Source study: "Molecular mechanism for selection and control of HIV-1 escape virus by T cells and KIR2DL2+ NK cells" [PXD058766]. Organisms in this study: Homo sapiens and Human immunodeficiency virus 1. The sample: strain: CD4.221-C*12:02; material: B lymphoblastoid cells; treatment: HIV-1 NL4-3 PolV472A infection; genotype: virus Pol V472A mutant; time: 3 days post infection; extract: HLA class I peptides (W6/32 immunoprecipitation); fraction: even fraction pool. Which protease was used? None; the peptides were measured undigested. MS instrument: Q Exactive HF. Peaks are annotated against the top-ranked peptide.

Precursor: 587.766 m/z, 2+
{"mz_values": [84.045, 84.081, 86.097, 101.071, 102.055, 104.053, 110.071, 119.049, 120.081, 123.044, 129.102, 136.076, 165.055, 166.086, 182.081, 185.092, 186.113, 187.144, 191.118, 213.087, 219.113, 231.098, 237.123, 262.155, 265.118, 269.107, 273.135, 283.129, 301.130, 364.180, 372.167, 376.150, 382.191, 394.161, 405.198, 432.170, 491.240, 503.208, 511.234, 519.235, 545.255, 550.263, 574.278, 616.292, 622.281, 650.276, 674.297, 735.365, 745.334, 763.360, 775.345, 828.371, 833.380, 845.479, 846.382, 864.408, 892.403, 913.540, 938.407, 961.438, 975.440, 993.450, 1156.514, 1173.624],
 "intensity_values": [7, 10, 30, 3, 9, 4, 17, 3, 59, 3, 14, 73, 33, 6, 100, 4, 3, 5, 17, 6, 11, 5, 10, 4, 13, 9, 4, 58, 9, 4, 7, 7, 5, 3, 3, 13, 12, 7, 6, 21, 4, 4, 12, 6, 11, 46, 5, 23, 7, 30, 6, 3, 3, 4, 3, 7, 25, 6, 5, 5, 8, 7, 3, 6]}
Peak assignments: 182.081 [y1] | 283.129 [y2] | 219.113 [b2] | 519.235 [b4] | 650.276 [b5] | 763.360 [b6] | 892.403 [b7] | 993.450 [b8] | 265.118 [y2-H2O] | 394.161 [y3-H2O] | 775.345 [y6-H2O] | 938.407 [y7-H2O] | 975.440 [b8-H2O] | 191.118 [a2] | 491.240 [a4] | 622.281 [a5] | 735.365 [a6] | 864.408 [a7] | 213.087 [internal-ET-H2O] | 231.098 [internal-ET] | 269.107 [internal-HM] | 273.135 [internal-YH-CO] | 301.130 [internal-YH] | 372.167 [internal-AYH] | 382.191 [internal-HMI] | 432.170 [internal-YHM] | 503.208 [internal-AYHM] | 511.234 [internal-HMIE] | 545.255 [internal-YHMI] | 84.045 [imm(E-H2O)] | 86.097 [imm(L/I)] | 102.055 [imm(E)] | 104.053 [imm(M)] | 110.071 [imm(H)] | 120.081 [imm(F)] | 136.076 [imm(Y)]
Best candidate: FAYHMIETY (high)
PTMs: none | Chemical formula: C56H75N11O15S | Intensity explained: 79% | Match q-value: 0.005 | Species: Homo sapiens | Residues whose order the peaks leave open: F1-A2, Y3-H4